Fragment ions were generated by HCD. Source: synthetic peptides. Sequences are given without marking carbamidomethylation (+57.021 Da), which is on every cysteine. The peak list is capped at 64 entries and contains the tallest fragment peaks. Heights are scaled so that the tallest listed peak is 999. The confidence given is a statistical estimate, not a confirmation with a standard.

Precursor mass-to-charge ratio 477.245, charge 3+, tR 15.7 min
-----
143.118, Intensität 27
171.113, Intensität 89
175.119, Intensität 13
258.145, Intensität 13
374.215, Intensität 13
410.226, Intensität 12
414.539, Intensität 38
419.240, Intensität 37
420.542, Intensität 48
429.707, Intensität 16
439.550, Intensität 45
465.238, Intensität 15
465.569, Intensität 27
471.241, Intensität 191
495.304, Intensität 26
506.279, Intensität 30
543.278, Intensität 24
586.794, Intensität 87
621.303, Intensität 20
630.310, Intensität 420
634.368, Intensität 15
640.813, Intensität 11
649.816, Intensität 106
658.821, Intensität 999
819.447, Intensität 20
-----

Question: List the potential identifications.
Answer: LGSSEHGQKSPFR - 99%

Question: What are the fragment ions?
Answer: 175.119 -> y1, 419.240 -> y3, 634.368 -> y5, 819.447 -> y7, 410.226 -> y7^2, 543.278 -> y9^2, 586.794 -> y10^2, 630.310 -> y11^2, 420.542 -> y11^3, 658.821 -> y12^2, 439.550 -> y12^3, 171.113 -> b2, 258.145 -> b3, 621.303 -> y11-H2O^2, 649.816 -> y12-H2O^2, 143.118 -> a2, 471.241 -> precursor-H2O^3